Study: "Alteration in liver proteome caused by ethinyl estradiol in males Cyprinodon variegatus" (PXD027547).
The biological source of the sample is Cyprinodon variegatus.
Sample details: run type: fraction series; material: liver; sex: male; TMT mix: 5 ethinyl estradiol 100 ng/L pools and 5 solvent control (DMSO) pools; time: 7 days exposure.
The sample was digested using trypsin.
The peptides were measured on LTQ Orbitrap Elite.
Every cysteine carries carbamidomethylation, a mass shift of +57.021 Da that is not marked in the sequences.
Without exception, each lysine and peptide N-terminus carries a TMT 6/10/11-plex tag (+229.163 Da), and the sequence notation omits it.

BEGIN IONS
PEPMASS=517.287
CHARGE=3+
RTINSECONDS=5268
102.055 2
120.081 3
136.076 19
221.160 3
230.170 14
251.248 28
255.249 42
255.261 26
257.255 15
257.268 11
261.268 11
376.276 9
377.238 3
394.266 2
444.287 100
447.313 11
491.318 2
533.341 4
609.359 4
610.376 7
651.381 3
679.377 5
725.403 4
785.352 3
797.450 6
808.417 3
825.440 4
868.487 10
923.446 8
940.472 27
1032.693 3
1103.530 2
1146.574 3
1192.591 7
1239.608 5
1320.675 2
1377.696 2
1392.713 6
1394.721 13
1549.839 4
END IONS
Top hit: FRYEDYAK
Posterior probability: 99%
Mods: only the fixed ones | Formula: C67[13C]8H110N14[15N]2O19 | Calculated mass: 1548.8342 Da | Matched intensity: 31% | Bonds covered: 6 of 7 | Protein match: protein-glutamine gamma-glutamyltransferase (A0A3Q2CZ39) | Observed mass: 1548.839 Da
Fragment matches: {"940.472": "b(5)", "136.076": "immonium Y", "230.170": "intact tag", "447.313": "y(2)", "376.276": "y(1)", "923.446": "b(5)-NH3", "610.376": "y(3)", "797.450": "a(4)", "679.377": "b(3)-NH3", "1549.839": "p", "725.403": "y(4)", "533.341": "b(2)", "825.440": "b(4)", "808.417": "b(4)-NH3", "377.238": "b(1)", "120.081": "immonium F", "1103.530": "b(6)", "102.055": "immonium E"}